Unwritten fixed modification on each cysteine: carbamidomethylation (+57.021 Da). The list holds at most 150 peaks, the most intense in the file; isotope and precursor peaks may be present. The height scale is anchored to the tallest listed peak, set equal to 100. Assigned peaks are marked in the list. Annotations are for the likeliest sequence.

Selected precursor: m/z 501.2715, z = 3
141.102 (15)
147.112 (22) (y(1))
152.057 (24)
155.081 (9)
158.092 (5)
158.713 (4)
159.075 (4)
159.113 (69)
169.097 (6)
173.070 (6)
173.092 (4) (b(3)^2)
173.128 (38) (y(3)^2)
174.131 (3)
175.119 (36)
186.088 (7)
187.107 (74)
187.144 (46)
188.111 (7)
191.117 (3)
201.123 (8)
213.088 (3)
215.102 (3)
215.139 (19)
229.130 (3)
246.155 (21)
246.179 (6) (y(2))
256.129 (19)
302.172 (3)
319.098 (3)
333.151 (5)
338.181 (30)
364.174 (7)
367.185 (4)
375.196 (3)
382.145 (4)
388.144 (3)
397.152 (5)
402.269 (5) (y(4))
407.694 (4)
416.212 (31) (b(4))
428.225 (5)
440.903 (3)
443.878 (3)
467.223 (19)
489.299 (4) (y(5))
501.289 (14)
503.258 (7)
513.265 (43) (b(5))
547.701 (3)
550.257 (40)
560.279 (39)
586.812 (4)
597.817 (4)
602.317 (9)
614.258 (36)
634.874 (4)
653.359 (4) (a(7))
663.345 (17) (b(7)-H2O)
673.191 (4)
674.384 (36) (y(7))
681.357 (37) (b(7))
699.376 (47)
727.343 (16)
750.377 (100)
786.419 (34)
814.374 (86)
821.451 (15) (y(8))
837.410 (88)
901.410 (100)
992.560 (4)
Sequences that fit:
1. KSEAPPAFGQSGVVK [99%]
Calculated mass: 1500.7936 Da | Precursor error: -0.6 ppm | Matched intensity: 19% | From protein: BRCT domain-containing protein (CELE_Y37E11B.10, H2KY66) | Residues the ladder does not order: K1-E3, P6-A7, G9-Q10

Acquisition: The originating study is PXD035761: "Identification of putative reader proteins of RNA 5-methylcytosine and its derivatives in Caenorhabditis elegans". Source species: Caenorhabditis elegans. Conditions of this sample: material: whole worm lysate, RNA bait pulldown; time: gravid adult; medium: NGM plates with E. coli HB101. Proteins were digested with trypsin. The mass spectrometer used for acquisition was Q Exactive. The software merged each recognised isotope cluster into one peak at charge 1.